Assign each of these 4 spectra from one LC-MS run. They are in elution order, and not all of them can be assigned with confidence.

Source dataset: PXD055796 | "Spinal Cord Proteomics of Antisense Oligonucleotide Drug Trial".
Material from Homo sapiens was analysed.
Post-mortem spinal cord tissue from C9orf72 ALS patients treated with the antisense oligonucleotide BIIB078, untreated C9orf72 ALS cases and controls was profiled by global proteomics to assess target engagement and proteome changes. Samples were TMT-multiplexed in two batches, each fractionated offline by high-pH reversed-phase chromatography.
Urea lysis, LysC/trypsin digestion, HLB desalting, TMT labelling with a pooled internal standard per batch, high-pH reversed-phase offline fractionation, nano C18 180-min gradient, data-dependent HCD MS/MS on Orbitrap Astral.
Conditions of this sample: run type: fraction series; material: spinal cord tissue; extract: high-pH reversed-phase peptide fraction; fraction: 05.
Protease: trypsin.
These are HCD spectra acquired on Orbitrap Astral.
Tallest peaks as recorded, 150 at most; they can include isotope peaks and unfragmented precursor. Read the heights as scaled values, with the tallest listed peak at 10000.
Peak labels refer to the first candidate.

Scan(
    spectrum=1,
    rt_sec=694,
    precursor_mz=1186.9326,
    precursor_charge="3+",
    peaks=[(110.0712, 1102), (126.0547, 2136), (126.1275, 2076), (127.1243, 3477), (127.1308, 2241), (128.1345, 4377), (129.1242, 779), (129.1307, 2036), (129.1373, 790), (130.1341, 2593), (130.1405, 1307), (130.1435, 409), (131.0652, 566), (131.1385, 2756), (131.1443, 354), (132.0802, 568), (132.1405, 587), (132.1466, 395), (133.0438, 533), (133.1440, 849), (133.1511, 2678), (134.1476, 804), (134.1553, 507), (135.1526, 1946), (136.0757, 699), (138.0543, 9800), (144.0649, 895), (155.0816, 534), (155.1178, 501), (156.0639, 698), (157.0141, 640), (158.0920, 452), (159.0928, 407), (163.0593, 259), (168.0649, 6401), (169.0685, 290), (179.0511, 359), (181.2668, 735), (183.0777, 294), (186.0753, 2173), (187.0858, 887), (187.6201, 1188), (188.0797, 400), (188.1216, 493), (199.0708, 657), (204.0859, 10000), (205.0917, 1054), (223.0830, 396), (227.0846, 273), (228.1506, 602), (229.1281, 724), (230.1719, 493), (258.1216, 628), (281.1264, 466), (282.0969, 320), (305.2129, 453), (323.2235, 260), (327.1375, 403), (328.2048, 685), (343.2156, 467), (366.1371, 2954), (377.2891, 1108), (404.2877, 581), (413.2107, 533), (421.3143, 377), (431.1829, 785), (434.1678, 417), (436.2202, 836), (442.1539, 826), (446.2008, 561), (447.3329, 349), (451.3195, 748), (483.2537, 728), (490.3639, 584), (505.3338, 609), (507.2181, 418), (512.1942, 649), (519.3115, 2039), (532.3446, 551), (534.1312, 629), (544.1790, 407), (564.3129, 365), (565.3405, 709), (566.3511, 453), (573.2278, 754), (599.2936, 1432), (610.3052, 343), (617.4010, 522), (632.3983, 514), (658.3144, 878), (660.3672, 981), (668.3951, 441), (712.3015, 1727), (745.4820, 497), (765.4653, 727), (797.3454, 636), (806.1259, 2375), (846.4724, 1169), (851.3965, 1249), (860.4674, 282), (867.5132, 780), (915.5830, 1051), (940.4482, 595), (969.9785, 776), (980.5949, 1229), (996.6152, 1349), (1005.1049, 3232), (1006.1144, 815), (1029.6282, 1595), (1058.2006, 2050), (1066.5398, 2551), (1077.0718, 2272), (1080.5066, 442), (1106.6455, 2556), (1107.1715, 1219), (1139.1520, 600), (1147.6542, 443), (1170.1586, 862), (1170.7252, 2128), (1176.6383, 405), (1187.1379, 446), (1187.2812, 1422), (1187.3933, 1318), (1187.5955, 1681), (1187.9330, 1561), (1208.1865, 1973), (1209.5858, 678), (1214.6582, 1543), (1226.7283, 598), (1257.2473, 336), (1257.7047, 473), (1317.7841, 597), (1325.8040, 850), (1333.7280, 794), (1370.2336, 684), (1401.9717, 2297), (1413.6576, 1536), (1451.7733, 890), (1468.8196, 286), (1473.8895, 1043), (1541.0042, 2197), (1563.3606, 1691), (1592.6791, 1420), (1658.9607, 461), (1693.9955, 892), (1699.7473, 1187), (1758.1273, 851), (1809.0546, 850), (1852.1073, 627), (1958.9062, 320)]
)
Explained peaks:
451.32,y1 +K(+304.21)
566.35,y2 +D
867.51,y5 +TVT
980.59,y6 +L
404.29,b1 +(+304.21)-V
519.31,b2 +D
632.40,b3 +I
745.48,b4 +I
915.58,b6 +VA
1029.63,b7 +N
1147.65,y8-H2O
1473.89,y11-NH3
1226.73,b9-NH3
1325.80,b10-NH3
138.05,oxonium HexNAc fragment
144.06,oxonium HexNAc fragment
168.06,oxonium HexNAc-2H2O
186.08,oxonium HexNAc-H2O
204.09,oxonium HexNAc
366.14,oxonium HexHexNAc
512.19,oxonium HexHexNAcFuc
1005.10,Y0 2+
1106.65,Y1 2+
1208.19,Y2 2+
1370.23,Y4 2+
305.21,tag ion
126.13,reporter ion
127.12,reporter ion
127.13,reporter ion
128.13,reporter ion
129.12,reporter ion
129.13,reporter ion
129.14,reporter ion
130.13,reporter ion
130.14,reporter ion
130.14,reporter ion
131.14,reporter ion
131.14,reporter ion
132.14,reporter ion
132.15,reporter ion
133.14,reporter ion
133.15,reporter ion
134.15,reporter ion
134.16,reporter ion
135.15,reporter ion
169.07,oxonium HexNAc-2H2O 13C
205.09,oxonium HexNAc 13C
Interpretation: (+304.21)-VDIIVANLTVTDK(+304.21), glycosylated (about 1550 Da of glycan, composition uncertain) (confidence 0.90)

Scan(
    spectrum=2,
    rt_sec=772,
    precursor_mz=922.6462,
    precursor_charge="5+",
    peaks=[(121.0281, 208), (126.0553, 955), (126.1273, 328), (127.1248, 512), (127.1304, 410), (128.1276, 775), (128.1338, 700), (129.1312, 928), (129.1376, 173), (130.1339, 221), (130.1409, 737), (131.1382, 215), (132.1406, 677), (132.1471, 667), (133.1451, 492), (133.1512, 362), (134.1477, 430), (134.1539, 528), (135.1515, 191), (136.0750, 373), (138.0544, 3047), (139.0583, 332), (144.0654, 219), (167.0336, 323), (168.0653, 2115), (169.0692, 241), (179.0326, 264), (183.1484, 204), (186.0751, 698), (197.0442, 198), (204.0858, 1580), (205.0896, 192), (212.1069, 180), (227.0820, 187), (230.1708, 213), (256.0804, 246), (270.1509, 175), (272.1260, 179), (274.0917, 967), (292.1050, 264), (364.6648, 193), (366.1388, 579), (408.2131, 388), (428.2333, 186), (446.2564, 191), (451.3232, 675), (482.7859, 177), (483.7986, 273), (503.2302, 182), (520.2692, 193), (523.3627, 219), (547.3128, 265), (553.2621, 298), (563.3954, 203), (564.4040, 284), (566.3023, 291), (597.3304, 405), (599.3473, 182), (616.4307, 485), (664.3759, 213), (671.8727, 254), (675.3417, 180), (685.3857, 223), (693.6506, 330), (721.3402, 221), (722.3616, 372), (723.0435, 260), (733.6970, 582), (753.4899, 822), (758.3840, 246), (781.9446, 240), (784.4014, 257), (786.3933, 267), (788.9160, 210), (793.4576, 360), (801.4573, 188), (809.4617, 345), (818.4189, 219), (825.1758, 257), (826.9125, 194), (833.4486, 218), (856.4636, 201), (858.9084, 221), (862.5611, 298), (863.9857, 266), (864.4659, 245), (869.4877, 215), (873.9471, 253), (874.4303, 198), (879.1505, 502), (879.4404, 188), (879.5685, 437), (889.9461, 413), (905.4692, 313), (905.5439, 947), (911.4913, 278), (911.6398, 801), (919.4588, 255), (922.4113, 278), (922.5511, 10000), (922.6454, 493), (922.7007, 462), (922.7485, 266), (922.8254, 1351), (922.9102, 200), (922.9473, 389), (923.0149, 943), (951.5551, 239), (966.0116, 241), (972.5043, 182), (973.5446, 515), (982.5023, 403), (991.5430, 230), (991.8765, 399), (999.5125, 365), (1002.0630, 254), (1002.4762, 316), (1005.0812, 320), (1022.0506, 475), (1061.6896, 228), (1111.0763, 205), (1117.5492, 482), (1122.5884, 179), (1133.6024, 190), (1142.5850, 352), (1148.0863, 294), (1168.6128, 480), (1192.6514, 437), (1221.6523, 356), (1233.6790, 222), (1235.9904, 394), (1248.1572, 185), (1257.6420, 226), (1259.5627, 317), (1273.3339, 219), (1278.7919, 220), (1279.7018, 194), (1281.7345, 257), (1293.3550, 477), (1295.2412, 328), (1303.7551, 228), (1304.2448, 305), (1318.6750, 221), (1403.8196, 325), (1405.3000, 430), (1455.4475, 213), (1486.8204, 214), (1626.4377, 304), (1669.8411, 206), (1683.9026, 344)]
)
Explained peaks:
451.32,y1 +K(+304.21)
564.40,y2 +I
1061.69,y7
616.43,b3 +(+304.21)-VVL
753.49,b4 +H
671.87,b9 2+
863.99,b13 2+
138.05,oxonium HexNAc fragment
144.07,oxonium HexNAc fragment
168.07,oxonium HexNAc-2H2O
186.08,oxonium HexNAc-H2O
204.09,oxonium HexNAc
274.09,oxonium NeuAc-H2O
292.11,oxonium NeuAc
366.14,oxonium HexHexNAc
1303.76,Y1 2+
1405.30,Y2 2+
136.08,imm Y
126.13,reporter ion
127.12,reporter ion
127.13,reporter ion
128.13,reporter ion
128.13,reporter ion
129.13,reporter ion
129.14,reporter ion
130.13,reporter ion
130.14,reporter ion
131.14,reporter ion
132.14,reporter ion
132.15,reporter ion
133.15,reporter ion
133.15,reporter ion
134.15,reporter ion
134.15,reporter ion
135.15,reporter ion
139.06,oxonium HexNAc fragment 13C
169.07,oxonium HexNAc-2H2O 13C
205.09,oxonium HexNAc 13C
Interpretation: (+304.21)-VVLHPN(+2204.77)YSQVDIGLIK(+304.21) with an M+1 precursor (confidence 0.90)
Modified residues: a TMTpro tag on the N-terminus, an N-glycan of composition HexNAc4Hex5NeuAc2 on N6 and a TMTpro tag on K16; Explained intensity: 34%; Bond coverage: 6 of 15; Residues the ladder does not order: V1-L3, P5-Q9, V10-G13

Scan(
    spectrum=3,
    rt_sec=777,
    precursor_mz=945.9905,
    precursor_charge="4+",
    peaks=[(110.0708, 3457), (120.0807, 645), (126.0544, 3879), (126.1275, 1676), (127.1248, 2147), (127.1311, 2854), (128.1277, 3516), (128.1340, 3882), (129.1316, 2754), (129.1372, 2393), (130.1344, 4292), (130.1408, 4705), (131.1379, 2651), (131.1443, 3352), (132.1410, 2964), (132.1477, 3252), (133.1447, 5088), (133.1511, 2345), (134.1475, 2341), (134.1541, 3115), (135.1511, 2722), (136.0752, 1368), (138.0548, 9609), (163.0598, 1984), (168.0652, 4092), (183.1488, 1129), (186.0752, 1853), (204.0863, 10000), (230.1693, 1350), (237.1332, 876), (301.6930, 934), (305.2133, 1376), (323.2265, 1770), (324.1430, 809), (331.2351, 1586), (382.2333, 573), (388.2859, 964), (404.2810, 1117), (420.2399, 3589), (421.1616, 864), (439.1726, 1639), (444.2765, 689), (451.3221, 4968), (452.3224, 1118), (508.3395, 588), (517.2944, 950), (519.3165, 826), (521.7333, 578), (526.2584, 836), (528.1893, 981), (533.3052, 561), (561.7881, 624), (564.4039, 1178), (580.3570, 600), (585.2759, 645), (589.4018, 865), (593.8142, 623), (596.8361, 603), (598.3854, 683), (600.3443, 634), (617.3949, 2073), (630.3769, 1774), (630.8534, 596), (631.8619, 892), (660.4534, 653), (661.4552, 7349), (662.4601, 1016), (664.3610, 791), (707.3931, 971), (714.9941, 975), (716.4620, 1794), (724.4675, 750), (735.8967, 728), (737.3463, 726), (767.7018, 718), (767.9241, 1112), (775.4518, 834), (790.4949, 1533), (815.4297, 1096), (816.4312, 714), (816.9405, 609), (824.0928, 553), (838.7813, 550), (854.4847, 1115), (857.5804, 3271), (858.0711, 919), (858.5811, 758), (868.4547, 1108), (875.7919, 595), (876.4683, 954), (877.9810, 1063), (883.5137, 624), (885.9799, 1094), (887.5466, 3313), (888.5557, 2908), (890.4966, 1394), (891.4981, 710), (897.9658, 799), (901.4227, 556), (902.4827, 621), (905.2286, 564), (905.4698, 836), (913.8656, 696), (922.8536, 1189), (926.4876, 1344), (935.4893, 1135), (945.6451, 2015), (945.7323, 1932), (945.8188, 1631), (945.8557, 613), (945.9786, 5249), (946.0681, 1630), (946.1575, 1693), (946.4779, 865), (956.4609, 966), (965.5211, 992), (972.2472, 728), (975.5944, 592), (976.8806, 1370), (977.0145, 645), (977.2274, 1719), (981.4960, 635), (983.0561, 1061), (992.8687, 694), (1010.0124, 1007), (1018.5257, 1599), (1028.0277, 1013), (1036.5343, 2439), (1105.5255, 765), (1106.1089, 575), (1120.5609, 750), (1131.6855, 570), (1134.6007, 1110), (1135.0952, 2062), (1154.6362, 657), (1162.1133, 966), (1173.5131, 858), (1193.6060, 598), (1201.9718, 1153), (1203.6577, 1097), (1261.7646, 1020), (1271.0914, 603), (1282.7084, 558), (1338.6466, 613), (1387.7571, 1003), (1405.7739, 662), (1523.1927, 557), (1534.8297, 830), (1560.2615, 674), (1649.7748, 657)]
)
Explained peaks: no assignments
Interpretation: no reliable match

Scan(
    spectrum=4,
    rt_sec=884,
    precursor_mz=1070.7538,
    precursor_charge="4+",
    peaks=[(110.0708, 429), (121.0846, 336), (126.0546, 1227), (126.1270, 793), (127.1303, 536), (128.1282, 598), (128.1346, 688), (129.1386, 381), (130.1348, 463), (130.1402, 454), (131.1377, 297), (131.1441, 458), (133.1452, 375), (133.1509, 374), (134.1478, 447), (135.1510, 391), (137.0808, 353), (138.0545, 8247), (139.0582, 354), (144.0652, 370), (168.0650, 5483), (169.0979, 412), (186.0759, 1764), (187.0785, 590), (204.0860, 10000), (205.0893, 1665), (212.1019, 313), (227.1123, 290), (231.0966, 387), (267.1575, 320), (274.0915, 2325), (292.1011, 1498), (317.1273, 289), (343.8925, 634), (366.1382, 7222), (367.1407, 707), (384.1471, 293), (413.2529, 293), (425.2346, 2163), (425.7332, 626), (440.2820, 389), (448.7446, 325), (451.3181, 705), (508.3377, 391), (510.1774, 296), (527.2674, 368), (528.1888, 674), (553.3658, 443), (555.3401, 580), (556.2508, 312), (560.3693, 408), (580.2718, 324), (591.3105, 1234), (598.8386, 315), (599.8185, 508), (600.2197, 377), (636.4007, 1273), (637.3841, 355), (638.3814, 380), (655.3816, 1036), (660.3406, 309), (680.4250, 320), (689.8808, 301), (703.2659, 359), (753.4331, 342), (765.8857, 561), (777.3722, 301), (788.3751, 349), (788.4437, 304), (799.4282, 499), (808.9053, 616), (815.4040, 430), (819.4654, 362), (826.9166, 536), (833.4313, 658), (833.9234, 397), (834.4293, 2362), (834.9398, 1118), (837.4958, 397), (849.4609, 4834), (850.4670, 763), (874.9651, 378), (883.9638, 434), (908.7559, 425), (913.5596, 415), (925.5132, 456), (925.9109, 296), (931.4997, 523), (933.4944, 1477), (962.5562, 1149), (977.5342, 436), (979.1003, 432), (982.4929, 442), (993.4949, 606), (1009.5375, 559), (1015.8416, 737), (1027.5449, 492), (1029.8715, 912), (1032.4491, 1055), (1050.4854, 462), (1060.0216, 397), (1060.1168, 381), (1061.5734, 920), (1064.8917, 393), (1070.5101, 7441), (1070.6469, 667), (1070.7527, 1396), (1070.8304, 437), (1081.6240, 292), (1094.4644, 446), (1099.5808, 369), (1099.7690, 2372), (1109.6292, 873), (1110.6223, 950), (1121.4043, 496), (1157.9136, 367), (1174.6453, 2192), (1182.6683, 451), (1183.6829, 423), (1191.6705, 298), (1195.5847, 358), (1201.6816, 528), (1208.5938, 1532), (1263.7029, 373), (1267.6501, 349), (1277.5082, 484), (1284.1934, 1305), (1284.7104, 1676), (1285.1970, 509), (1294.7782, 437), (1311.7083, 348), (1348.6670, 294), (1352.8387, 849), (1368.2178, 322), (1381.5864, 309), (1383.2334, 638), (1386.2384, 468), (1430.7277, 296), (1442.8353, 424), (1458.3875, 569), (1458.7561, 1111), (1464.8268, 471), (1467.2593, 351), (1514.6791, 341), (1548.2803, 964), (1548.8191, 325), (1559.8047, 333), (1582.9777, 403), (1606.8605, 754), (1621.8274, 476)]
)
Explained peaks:
451.32,y1 +K(+304.21)
508.34,y2 +G
637.38,y3 +E
849.46,y5 +PD
425.23,y5 2+
962.56,y6 +L
1109.63,y7 +F
638.38,b3 +(+304.21)-YLG
883.96,y14-NH3 2+
977.53,b7-H2O
440.28,a1
553.37,a2
138.05,oxonium HexNAc fragment
144.07,oxonium HexNAc fragment
168.07,oxonium HexNAc-2H2O
186.08,oxonium HexNAc-H2O
204.09,oxonium HexNAc
274.09,oxonium NeuAc-H2O
292.10,oxonium NeuAc
366.14,oxonium HexHexNAc
528.19,oxonium Hex2HexNAc
1182.67,Y0 2+
1284.19,Y1 2+
126.13,reporter ion
127.13,reporter ion
128.13,reporter ion
128.13,reporter ion
129.14,reporter ion
130.13,reporter ion
130.14,reporter ion
131.14,reporter ion
131.14,reporter ion
133.15,reporter ion
133.15,reporter ion
134.15,reporter ion
135.15,reporter ion
139.06,oxonium HexNAc fragment 13C
187.08,oxonium HexNAc-H2O 13C
205.09,oxonium HexNAc 13C
367.14,oxonium HexHexNAc 13C
425.73,y5 2+ 13C
850.47,y5 13C
Interpretation: (+304.21)-YLGN(+1913.68)ATAIFFLPDEGK(+304.21) with an M+2 precursor (confidence 0.90)
Modified residues: a TMTpro tag on the N-terminus, an N-glycan of composition HexNAc4Hex5NeuAc1 on N4 and a TMTpro tag on K16; Explained intensity: 47%; Bond coverage: 7 of 15; Residues the ladder does not order: Y1-G3, N4-F9, P12-D13